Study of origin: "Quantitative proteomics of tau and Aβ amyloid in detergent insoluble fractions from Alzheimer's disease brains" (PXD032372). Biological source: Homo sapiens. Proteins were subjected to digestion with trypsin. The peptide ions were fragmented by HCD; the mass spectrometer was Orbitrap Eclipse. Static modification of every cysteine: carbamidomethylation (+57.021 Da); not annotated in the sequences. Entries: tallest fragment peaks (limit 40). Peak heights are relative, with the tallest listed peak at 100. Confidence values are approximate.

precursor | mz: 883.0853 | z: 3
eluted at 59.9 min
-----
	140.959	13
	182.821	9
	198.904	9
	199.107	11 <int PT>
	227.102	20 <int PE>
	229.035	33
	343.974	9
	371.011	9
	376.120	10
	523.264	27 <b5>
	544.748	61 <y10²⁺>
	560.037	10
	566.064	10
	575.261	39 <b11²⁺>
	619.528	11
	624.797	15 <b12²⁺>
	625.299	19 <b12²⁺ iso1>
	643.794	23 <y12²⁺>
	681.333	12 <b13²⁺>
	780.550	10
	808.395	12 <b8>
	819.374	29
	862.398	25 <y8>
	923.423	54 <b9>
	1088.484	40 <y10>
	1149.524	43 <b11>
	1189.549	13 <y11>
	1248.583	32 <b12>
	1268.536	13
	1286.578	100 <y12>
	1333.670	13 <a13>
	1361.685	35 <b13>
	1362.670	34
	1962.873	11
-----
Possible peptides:
1. RPPGDPSTDPEVLPTPEGPESETSR (prob. 90%)
Monoisotopic mass: 2646.2409 Da; Intensity explained: 73%; Cleavages seen: 9 of 24; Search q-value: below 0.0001; From protein: Kinase non-catalytic C-lobe domain-containing protein 1 (KNDC1, Q76NI1); Species: Homo sapiens; Neutral mass: 2646.234 Da; Stretches of unproven order: R1-D5, P6-T8, P10-E11, P16-E17, G18-R25